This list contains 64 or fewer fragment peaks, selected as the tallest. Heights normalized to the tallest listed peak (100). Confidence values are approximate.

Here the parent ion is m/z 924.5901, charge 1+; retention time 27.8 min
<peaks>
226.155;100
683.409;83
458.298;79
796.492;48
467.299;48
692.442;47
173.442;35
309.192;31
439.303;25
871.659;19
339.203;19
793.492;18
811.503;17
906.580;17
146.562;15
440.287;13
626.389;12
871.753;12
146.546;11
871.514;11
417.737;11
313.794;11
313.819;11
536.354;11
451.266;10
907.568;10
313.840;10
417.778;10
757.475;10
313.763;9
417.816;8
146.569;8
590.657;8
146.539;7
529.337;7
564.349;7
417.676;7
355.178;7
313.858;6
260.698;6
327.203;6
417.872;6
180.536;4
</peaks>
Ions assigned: 458.30 (y4), 529.34 (y5 +A), 626.39 (y6 +P), 683.41 (y7 +G), 796.49 (y8 +L), 467.30 (b5), 564.35 (b6 +P), 692.44 (b7 +K), 793.49 (b8 +T), 440.29 (y4-H2O), 439.30 (a5), 536.35 (a6), 906.58 (precursor-H2O), 907.57 (precursor-NH3), 226.16 (PK internal), 309.19 (PKT-H2O internal), 327.20 (PKT internal), 339.20 (LGPA internal)
Plausible peptides:
* KLGPAPKTL: leaning, 75%
* IGKPAPKTI: doubtful, 25%
Different peptides fit this precursor.

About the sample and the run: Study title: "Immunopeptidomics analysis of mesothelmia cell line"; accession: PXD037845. Material from Homo sapiens was analysed. Protease digestion: not performed. MS/MS acquired on Orbitrap Fusion.